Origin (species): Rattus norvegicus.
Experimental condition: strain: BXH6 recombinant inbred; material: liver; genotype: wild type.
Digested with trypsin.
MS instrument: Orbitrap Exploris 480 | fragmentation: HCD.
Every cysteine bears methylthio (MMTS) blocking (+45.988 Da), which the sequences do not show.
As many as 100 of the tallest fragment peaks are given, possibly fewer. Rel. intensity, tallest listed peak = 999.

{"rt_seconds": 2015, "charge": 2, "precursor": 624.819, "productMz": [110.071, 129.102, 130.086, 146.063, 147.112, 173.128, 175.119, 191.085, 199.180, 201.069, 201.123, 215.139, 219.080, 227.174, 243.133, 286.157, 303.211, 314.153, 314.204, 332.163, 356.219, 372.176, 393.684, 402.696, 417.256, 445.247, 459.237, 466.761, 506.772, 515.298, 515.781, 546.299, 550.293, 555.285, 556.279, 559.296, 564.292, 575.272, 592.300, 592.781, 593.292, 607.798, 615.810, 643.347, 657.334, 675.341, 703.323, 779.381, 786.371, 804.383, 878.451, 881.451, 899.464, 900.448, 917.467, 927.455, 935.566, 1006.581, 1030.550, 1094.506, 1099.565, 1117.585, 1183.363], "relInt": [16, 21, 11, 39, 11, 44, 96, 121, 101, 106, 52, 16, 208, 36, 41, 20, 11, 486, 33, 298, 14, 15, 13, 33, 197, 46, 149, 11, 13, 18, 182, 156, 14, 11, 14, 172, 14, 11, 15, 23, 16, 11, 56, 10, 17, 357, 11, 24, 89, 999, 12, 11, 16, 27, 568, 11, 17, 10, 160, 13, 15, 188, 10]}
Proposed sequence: MSLIEEEGGKR - 99%
Modifications: none | Molecular formula: C51H89N15O19S | Calculated mass: 1247.6180 Da | Protein: Glycogen phosphorylase, liver form (Pygl, P09811) | Residues: 429-439 | Taxon: Rattus norvegicus | Measured neutral mass: 1247.623 Da | Order not fixed by the main ion series: none
Peak assignments:
175.119 y1
303.211 y2
417.256 y4
546.299 y5
675.341 y6
804.383 y7
402.696 y7(2+)
917.467 y8
459.237 y8(2+)
1030.550 y9
515.781 y9(2+)
1117.585 y10
559.296 y10(2+)
219.080 b2
332.163 b3
445.247 b4
657.334 y6-H2O
786.371 y7-H2O
899.464 y8-H2O
900.448 y8-NH3
506.772 y9-H2O(2+)
1099.565 y10-H2O
550.293 y10-H2O(2+)
201.069 b2-H2O
314.153 b3-H2O
556.279 b5-H2O
191.085 a2
615.810 parent-H2O(2+)
173.128 int(SL-CO)
199.180 int(LI-CO)
201.123 int(SL)
215.139 int(IE-CO)
227.174 int(LI)
243.133 int(IE)
356.219 int(LIE)
372.176 int(IEE)